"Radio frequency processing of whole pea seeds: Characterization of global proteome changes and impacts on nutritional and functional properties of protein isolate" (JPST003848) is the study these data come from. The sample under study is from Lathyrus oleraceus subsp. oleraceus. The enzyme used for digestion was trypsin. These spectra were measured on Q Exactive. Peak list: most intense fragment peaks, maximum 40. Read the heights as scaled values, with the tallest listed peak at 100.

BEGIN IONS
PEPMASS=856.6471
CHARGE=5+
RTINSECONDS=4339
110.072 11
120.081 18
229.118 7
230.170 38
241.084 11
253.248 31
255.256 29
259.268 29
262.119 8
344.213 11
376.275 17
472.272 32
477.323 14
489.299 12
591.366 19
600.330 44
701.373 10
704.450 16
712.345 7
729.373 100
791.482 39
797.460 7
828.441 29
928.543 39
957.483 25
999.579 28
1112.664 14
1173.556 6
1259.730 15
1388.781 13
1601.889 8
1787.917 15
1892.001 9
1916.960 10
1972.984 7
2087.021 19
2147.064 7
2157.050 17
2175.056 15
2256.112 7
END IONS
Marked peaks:
376.275  y1
477.323  y2
591.366  y3
704.450  y4
791.482  y5
928.543  y6
999.579  y7
1112.664  y8
1259.730  y9
1388.781  y10
1601.889  y12
344.213  b2
472.272  b3
600.330  b4
729.373  b5
828.441  b6
957.483  b7
1173.556  b9
1787.917  b12
1916.960  b13
2175.056  b16
712.345  b5-NH3
2157.050  b16-H2O
2256.112  b17-H2O
701.373  a5
2147.064  a16
229.118  int EV
262.119  int FN
110.072  H immonium
120.081  F immonium
230.170  tag ion
Top candidate: (+229.16)-GGQQEVESEEQK(+229.16)EGNSVLSGFNVEFLAHSLNTK(+229.16)
Posterior probability: 99%
Close rivals: none
Mods: a TMT 6/10/11-plex tag on the N-terminus, a TMT 6/10/11-plex tag on K12 and a TMT 6/10/11-plex tag on K33
Bond coverage: 21 of 32
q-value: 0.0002
Protein: Cupin type-1 domain-containing protein (KIW84_061704, A0A9D4W4Y0)
Residues: 220-252